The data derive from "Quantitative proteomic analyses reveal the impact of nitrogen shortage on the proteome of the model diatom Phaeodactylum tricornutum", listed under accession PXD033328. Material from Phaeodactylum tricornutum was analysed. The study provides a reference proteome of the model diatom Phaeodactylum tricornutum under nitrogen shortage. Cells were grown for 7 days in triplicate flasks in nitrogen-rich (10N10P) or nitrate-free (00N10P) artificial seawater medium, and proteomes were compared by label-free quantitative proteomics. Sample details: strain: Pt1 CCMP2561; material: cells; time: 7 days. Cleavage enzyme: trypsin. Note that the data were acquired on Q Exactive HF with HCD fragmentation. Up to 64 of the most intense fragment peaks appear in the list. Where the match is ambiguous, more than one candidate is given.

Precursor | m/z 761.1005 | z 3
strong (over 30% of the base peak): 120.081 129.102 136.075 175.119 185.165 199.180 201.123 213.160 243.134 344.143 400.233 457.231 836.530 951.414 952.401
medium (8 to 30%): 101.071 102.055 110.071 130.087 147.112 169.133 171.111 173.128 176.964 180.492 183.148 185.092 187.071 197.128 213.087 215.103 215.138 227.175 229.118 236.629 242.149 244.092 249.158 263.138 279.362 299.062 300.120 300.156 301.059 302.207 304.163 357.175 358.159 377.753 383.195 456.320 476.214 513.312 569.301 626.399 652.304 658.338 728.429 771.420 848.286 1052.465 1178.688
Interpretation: VLLETPAEHLEVNPLLLPQR (0.90)
Modified residues: none
Theoretical neutral mass: 2280.2842 Da
Mass error: -2.0 ppm
Backbone bonds with an ion: 7 of 19
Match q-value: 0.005
From protein: Uncharacterized protein (PTTT1_LOCUS2005, A0A8J9S1M4)
Position in protein: 228-247
Organism: Phaeodactylum tricornutum
Measured neutral mass: 2280.280 Da
Ions assigned:
  175.119 y1
  400.233 y3
  513.312 y4
  626.399 y5
  836.530 y7
  1178.688 y10
  213.160 b2
  185.165 a2
  101.071 imm. Q
  102.055 imm. E
  110.071 imm. H